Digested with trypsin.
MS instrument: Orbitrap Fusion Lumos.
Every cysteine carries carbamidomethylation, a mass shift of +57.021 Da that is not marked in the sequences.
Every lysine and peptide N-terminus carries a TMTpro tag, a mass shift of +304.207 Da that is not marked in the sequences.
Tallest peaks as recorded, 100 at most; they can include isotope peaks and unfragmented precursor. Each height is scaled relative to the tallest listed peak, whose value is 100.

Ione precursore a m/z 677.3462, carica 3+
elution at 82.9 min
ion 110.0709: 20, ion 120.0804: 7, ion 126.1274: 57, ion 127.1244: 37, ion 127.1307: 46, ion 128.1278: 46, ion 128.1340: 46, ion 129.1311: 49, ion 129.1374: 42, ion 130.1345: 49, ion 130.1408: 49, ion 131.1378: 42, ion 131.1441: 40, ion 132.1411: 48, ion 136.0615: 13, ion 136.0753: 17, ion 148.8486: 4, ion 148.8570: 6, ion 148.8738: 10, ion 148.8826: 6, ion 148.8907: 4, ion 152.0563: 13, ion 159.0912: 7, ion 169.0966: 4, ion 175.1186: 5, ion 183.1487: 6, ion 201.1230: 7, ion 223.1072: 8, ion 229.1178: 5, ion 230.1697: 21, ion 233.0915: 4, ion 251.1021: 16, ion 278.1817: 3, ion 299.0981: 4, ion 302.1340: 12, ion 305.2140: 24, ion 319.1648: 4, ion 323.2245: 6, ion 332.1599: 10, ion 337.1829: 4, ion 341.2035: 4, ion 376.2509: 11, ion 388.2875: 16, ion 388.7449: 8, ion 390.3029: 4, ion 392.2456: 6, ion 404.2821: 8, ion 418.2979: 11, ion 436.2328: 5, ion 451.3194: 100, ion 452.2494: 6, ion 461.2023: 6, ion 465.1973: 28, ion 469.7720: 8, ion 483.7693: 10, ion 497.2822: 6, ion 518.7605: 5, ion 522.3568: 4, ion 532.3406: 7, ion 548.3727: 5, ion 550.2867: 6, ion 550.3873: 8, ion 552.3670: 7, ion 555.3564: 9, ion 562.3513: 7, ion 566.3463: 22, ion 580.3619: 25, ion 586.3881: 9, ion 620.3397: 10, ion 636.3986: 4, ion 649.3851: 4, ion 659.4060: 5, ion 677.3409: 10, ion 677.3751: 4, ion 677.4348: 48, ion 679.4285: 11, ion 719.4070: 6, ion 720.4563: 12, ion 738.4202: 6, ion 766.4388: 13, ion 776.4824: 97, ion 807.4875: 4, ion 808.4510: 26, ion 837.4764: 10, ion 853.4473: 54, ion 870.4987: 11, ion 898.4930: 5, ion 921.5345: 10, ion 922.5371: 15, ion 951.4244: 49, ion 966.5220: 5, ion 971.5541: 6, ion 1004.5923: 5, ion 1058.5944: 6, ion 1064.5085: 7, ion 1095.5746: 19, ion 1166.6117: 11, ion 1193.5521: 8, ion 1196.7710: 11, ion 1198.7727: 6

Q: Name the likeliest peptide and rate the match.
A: LHGS[Phospho]GDLEAWEK [0.99]

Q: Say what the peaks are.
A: 110.0709 imm. H, 126.1274 tag reporter, 127.1244 tag reporter, 127.1307 tag reporter, 128.1278 tag reporter, 128.1340 tag reporter, 129.1311 tag reporter, 129.1374 tag reporter, 130.1345 tag reporter, 130.1408 tag reporter, 131.1378 tag reporter, 131.1441 tag reporter, 132.1411 tag reporter, 159.0912 imm. W, 278.1817 b2++, 305.2140 intact tag, 341.2035 b4-H3PO4++, 390.3029 a1, 418.2979 b1, 451.3194 y1, 555.3564 b2, 562.3513 y2-H2O, 580.3619 y2, 677.3409 p+++, 738.4202 b5-H3PO4, 766.4388 y3, 837.4764 y4, 853.4473 b6-H3PO4, 951.4244 b6, 966.5220 y5, 1064.5085 b7, 1095.5746 b8-H3PO4, 1166.6117 b9-H3PO4, 1193.5521 b8

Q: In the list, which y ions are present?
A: y1, y2, y3, y4 and y5.

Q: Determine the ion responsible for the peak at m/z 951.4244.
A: At m/z 951.4244: b6, corresponding to the first 6 residues (LHGSGD), charge 1+.

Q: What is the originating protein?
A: Cytosol aminopeptidase (Lap3, Q9CPY7), residues 177 to 188.

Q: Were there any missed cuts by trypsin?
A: No, none.